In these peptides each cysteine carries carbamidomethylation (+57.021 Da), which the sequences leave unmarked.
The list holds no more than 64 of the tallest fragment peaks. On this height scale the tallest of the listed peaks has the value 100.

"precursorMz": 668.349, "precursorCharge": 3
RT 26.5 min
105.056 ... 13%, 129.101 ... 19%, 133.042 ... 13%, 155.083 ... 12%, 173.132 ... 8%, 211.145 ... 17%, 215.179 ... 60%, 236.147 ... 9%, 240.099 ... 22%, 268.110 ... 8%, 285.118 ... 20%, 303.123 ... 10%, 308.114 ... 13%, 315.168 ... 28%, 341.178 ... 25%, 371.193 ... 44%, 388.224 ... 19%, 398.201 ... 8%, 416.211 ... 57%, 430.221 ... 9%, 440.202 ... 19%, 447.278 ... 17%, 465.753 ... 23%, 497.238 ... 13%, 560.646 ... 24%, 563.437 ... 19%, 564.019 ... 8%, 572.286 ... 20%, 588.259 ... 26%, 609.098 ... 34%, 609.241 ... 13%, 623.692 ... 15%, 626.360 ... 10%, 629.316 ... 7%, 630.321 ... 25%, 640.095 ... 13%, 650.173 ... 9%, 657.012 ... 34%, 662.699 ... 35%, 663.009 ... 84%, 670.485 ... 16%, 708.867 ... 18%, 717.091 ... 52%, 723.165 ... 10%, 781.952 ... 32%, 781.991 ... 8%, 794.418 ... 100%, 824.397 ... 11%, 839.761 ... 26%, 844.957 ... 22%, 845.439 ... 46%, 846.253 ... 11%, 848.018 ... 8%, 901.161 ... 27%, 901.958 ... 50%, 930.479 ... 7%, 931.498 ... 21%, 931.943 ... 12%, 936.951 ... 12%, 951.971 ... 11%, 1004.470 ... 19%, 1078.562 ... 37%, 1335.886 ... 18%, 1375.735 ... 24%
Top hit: LSNTPGVVSAFSTIMSVHR - 0.90
Modifications: none
Formula: C87H143N25O27S
Monoisotopic mass: 2002.0306 Da
Backbone bonds with an ion: 5 of 18
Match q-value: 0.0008
Protein match: ATP synthase peripheral stalk subunit OSCP, mitochondrial (ATP5PO, A0A9L0SXV8)
Protein positions: 132-150
Precursor neutral mass: 2002.025 Da
Order not shown by the fragments: L1-S2, P5-F11, S12-I14, M15-R19
Peak labels:
b(3)	315.17
b(4)-H2O	398.20
b(4)	416.21
y(8)^2	465.75
y(5)	629.32
y(13)-NH3^2	708.87
y(15)^2	794.42
y(16)^2	844.96
y(17)^2	901.96
y(8)	930.48
y(18)-NH3^2	936.95

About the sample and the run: The sample originates from Equus caballus. Sample conditions: material: spermatozoa; method: reversed-phase UHPLC, positive ESI, Q-TOF, auto MS/MS, label-free. Proteolytic enzyme: trypsin. MS/MS fragmentation: CID.